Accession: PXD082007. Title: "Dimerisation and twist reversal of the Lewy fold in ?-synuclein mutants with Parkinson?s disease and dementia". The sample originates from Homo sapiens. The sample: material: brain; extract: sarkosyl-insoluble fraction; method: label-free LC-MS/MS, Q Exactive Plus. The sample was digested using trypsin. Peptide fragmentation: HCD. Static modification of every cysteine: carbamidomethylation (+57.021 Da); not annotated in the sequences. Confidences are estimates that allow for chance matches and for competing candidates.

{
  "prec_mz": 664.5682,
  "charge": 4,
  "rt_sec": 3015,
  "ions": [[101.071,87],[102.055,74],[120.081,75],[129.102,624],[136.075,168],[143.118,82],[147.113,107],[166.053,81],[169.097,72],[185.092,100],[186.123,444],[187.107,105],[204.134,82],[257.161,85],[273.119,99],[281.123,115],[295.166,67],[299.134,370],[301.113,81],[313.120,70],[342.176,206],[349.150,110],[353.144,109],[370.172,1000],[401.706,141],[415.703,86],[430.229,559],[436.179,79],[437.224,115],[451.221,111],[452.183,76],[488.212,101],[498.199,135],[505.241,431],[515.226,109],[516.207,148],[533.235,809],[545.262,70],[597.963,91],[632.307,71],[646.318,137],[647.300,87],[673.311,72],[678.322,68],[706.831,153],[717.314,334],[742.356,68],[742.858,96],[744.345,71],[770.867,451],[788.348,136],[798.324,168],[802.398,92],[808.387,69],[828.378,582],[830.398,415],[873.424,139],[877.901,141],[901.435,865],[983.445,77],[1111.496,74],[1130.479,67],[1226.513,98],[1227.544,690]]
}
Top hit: GESRSEALAVDGAGKPGAEEAQDPEGK
Match confidence: 99%
Error: +0.6 ppm
Share of listed intensity explained: 53%
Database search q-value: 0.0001
From protein: Chromogranin-A (CHGA, P10645)
Position in protein: 268-294
Protein's organism: Homo sapiens
Neutral mass: 2654.244 Da
Order not fixed by the main ion series: G1-A7, G17-E20, P24-E25
Peak identities:
  901.435 b9
  1227.544 y12
  129.102 y1-H2O
  828.378 y17 2+
  430.229 y4
  770.867 y16 2+
  186.123 y2-H2O
  830.398 b8
  717.314 b7
  706.831 y14 2+
  877.901 y18 2+
  451.221 b9 2+
  147.113 y1
  187.107 y2-NH3
  742.858 y15 2+ isotope
  802.398 a8
  101.071 Q immonium
  415.703 b8 2+
  257.161 internal-AGK
  204.134 y2
  301.113 internal-DGAG
  983.445 b21-NH3 2+
  102.055 E immonium
  673.311 y6
  744.345 y7
  545.262 y5
  742.356 y15 2+
  678.322 y13 2+
  1130.479 y11